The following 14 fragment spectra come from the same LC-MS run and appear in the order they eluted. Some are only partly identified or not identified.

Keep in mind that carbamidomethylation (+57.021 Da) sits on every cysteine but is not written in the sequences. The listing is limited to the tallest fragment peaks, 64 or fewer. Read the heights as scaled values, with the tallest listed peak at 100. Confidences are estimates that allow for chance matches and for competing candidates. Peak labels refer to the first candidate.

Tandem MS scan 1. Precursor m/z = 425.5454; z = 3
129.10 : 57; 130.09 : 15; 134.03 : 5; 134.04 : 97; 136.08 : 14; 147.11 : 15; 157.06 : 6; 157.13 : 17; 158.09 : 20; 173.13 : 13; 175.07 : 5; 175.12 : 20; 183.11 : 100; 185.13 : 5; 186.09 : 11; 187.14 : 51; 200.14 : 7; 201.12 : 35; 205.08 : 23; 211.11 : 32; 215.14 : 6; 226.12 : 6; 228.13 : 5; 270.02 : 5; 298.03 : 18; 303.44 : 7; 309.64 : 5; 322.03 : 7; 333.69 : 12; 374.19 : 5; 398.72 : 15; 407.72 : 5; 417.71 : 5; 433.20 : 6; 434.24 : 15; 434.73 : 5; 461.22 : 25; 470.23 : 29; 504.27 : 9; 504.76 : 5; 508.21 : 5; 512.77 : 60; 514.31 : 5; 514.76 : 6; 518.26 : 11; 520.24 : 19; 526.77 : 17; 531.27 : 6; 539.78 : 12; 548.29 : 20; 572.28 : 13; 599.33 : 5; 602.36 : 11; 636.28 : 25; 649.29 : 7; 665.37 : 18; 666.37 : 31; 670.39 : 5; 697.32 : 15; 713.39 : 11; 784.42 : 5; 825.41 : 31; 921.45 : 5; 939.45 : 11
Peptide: no peptide assigned

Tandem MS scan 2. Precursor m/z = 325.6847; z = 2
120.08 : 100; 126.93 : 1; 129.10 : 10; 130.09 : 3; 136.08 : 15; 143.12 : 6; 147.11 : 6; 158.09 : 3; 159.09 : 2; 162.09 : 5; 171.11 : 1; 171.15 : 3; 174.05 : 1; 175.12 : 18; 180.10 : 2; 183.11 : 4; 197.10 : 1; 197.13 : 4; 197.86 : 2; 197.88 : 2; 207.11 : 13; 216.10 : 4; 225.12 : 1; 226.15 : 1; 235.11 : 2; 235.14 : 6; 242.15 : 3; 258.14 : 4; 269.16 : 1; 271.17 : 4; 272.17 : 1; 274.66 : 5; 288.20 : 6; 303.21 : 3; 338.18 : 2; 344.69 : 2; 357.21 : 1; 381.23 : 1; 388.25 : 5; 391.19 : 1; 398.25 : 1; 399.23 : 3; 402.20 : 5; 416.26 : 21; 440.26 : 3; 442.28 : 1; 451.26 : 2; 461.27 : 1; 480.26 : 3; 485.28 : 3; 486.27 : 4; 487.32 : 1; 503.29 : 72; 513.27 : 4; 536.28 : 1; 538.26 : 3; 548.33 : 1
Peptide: none found

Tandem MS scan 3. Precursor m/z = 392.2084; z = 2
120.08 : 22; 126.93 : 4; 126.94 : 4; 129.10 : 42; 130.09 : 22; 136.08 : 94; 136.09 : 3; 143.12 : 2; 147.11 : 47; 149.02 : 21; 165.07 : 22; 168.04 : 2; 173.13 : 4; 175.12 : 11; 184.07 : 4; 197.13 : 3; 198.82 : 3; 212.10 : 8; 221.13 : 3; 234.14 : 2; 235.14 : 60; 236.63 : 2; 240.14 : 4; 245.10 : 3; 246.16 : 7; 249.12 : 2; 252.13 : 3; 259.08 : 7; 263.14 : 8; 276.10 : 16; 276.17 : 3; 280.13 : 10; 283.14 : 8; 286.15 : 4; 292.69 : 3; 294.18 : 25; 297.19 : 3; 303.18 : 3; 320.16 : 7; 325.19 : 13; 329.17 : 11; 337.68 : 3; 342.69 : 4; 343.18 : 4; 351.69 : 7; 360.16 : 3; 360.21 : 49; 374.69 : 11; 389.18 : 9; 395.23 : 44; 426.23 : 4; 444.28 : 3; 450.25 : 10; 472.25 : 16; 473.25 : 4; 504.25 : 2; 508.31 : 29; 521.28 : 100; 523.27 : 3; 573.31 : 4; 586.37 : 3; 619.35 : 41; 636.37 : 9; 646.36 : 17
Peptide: not identified

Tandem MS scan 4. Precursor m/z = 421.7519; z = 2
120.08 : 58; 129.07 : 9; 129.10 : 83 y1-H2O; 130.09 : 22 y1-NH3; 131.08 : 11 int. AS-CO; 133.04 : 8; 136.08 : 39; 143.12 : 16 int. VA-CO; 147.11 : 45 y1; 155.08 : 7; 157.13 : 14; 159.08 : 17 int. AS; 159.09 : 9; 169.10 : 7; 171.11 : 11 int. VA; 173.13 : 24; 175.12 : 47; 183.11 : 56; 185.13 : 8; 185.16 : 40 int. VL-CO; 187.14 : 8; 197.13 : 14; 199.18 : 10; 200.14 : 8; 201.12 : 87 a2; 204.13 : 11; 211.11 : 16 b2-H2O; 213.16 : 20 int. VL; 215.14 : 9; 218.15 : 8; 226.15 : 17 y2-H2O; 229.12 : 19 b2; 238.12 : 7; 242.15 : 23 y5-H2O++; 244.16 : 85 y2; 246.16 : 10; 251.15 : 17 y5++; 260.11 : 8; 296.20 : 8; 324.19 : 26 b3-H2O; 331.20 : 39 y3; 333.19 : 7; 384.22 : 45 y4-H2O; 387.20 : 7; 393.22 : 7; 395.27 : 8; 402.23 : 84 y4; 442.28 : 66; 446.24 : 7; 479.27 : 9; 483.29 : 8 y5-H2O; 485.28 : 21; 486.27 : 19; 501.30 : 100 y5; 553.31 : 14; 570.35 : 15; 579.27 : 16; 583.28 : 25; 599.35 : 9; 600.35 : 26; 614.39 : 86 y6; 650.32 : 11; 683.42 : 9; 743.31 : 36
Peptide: EVLVASPK (98%)
Elemental formula: C38H67N9O12; Bonds covered: 6 of 7; Source protein: Prostaglandin F synthase (AWC38_SpisGene15384, A0A2B4RRF1); Organism: Stylophora pistillata

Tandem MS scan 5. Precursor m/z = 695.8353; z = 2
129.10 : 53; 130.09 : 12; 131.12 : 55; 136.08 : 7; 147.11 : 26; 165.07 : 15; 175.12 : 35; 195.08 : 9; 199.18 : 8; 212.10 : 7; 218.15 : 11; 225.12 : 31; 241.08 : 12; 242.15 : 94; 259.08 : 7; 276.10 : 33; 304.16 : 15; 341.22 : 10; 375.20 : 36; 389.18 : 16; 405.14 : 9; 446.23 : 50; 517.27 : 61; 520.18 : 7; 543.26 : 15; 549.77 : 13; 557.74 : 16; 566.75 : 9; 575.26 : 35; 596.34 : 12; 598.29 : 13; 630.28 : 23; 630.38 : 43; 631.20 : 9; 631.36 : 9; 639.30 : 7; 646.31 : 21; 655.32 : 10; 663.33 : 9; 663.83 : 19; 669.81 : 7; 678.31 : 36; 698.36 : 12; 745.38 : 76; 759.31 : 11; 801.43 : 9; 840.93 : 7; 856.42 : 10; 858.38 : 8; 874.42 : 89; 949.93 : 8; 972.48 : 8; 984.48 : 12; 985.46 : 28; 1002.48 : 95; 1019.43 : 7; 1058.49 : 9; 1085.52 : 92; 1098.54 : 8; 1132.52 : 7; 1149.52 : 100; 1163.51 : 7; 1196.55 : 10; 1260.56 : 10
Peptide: none found

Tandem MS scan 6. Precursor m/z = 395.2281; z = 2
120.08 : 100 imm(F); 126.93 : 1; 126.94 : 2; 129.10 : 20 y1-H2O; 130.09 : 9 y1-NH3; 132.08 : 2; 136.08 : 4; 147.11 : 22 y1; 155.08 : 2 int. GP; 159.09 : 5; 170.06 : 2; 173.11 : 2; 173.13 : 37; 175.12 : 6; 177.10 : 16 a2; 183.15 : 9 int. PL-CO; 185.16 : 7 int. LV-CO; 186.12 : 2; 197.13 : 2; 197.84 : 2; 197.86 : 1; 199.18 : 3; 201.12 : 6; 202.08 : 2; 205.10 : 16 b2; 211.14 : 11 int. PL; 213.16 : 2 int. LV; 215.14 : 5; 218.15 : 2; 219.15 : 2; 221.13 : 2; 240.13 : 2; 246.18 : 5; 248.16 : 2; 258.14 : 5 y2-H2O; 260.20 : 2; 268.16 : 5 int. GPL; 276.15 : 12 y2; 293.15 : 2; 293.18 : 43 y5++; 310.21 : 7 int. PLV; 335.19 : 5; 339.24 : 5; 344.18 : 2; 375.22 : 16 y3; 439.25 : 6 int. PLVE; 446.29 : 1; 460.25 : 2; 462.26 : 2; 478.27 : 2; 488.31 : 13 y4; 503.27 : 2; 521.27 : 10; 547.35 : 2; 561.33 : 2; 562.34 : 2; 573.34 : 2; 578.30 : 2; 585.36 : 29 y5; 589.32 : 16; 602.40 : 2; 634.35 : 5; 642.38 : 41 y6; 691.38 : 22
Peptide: FGPLVEK (95%)
Elemental formula: C38H60N8O10; Bonds covered: 6 of 6; Source protein: DUF924 domain-containing protein (AWC38_SpisGene17673, A0A2B4RMF7); Organism: Stylophora pistillata

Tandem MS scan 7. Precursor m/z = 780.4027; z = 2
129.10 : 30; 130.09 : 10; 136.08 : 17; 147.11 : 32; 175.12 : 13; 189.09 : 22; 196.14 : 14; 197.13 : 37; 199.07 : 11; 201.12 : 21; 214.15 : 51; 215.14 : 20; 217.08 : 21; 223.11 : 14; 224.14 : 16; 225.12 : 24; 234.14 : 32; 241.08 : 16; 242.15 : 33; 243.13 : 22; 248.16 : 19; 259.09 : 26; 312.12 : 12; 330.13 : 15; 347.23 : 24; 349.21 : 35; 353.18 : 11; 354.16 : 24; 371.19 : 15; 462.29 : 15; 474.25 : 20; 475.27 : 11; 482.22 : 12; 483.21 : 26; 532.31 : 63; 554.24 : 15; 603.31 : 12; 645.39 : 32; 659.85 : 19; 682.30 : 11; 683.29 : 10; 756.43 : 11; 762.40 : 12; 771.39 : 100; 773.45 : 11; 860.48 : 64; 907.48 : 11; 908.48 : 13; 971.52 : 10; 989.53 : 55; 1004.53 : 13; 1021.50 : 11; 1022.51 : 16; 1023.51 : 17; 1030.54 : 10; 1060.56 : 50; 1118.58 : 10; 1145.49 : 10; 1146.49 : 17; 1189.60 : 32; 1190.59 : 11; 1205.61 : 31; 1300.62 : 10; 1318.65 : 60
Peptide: no confident match

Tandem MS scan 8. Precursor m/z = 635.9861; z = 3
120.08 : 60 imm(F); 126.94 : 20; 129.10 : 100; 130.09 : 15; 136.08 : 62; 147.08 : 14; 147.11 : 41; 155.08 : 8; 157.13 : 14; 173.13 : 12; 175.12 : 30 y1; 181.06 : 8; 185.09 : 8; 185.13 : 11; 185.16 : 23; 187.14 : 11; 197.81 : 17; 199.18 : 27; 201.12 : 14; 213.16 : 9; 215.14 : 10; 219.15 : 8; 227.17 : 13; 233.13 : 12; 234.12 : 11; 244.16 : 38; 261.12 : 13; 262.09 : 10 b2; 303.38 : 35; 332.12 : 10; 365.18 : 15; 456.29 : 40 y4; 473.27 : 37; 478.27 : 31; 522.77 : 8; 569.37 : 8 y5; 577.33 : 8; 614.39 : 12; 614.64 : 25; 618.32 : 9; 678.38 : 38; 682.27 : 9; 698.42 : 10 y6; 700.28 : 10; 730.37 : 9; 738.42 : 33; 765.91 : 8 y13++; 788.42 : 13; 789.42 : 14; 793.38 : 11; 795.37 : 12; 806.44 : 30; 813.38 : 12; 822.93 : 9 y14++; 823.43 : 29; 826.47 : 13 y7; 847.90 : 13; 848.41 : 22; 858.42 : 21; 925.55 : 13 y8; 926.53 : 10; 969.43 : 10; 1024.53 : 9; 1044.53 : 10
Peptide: NM[Oxidation]NTNDFKVQELPLAR (95%)
Elemental formula: C81H132N24O27S; Bonds covered: 8 of 15; Source protein: Nuclear transcription factor Y subunit gamma (NFYC, A0A2B4S864); Organism: Stylophora pistillata

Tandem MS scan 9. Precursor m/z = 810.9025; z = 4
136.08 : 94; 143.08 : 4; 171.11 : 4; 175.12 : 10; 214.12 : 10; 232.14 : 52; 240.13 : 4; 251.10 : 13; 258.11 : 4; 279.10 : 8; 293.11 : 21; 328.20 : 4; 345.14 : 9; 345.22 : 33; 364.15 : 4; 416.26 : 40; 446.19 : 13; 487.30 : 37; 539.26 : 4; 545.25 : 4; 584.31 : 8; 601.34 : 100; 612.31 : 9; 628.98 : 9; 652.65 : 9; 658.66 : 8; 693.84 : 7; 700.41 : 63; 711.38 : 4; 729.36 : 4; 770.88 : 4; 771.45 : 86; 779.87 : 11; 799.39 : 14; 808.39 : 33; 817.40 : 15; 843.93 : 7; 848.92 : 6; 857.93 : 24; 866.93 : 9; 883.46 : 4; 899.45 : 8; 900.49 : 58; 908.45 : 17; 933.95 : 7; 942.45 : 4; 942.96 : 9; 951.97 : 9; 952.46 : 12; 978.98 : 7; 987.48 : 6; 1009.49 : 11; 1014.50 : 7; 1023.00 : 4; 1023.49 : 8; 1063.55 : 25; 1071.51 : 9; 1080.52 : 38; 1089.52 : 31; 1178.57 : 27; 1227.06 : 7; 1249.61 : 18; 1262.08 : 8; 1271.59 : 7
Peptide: unassigned

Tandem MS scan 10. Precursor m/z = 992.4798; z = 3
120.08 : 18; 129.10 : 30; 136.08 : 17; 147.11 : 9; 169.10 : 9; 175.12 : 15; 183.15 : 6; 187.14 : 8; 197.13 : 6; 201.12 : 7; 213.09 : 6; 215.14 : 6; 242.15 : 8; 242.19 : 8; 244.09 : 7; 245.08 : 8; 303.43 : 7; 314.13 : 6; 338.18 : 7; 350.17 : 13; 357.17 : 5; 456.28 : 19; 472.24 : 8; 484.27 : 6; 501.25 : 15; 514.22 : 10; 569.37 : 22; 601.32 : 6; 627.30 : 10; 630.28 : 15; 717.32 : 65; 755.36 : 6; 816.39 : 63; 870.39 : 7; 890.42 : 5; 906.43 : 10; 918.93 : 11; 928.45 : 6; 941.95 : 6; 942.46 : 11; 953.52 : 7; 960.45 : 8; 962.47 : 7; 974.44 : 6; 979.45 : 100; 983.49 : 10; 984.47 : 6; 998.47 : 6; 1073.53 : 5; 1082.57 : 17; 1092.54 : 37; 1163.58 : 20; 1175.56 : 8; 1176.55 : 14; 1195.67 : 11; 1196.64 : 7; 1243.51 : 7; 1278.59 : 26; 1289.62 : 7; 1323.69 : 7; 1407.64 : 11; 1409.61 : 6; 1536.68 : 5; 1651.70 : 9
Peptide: unassigned
Some peaks fit a peptide that may have been co-isolated: LKVDLPDTAELQDEEDALYVSEYYR/3 at m/z 992.14, with y1 175.12, b2 242.19, y2 338.18, b4 456.28, y3 501.25, b5 569.37, y4 630.28, y5 717.32, y6 816.39, y7 979.45, b10 1082.57, y8 1092.54, y9 1163.58, y10 1278.59, y11 1407.64, y12 1536.68

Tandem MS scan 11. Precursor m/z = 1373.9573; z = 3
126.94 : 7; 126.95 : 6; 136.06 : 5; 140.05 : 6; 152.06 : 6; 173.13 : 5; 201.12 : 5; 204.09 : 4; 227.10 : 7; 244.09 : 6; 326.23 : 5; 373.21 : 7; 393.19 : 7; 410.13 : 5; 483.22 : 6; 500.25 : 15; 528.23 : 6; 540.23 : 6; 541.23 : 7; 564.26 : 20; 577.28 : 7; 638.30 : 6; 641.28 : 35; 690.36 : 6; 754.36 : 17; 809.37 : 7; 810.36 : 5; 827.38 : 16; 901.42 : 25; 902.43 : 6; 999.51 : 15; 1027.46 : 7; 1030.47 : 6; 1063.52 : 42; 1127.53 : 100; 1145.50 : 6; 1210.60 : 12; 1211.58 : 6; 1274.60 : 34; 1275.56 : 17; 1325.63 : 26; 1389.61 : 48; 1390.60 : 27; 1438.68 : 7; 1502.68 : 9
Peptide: unknown

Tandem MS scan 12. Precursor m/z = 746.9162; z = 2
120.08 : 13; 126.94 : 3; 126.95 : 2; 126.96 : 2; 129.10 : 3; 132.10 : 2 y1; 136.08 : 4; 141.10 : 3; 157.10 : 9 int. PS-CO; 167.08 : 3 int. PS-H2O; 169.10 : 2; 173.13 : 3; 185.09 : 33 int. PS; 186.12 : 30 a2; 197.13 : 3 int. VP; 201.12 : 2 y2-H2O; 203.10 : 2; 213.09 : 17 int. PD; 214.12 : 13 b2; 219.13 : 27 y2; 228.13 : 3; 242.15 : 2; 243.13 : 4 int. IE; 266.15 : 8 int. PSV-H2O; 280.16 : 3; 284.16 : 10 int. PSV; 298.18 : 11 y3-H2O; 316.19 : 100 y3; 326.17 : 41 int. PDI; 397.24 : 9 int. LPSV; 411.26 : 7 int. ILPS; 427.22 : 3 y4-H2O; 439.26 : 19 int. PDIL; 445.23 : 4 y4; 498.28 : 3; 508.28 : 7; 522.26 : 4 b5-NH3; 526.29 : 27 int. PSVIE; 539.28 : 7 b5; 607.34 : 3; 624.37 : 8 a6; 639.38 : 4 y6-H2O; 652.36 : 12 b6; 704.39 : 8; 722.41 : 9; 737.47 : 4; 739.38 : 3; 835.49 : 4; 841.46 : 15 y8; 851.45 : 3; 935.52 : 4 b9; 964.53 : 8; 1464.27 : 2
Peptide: NVPDILPSVIEPSL (98%)
Elemental formula: C68H113N15O22; Bonds covered: 8 of 13; Source protein: Uncharacterized protein (AWC38_SpisGene18829, A0A2B4RKS2); Organism: Stylophora pistillata

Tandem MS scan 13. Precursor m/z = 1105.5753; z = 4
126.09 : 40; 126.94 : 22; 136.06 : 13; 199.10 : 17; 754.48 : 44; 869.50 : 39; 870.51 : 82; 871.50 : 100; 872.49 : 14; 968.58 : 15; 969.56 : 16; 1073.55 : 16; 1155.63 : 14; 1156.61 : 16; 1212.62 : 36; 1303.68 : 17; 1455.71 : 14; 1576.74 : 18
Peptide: no confident match

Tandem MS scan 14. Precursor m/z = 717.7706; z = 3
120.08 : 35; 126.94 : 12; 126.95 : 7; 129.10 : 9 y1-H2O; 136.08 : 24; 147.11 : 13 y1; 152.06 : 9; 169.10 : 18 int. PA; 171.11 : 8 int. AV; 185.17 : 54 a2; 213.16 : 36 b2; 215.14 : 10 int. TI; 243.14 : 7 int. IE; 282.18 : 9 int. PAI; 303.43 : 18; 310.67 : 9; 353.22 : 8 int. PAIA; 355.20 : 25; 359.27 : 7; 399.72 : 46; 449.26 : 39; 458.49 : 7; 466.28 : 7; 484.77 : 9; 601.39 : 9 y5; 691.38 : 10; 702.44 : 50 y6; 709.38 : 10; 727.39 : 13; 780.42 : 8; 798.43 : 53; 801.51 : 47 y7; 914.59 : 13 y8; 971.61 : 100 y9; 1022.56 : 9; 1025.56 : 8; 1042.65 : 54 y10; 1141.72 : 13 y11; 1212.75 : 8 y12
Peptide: IVPAIATTTAAVAGLVTIELVK (99%)
Elemental formula: C99H175N23O29; Bonds covered: 10 of 21; Source protein: Ubiquitin-like modifier-activating enzyme 6 (UBA6, A0A2B4RVS7); Organism: Stylophora pistillata

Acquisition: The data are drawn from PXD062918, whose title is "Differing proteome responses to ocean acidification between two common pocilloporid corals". Sample: Stylophora pistillata. Sample details: material: whole body tissue; treatment: seawater pCO2 ~940 ppm; time: 62 days; medium: seawater at 28 C; method: Q Exactive HF, label-free. Digestion protease: trypsin. Fragment ions were generated by HCD.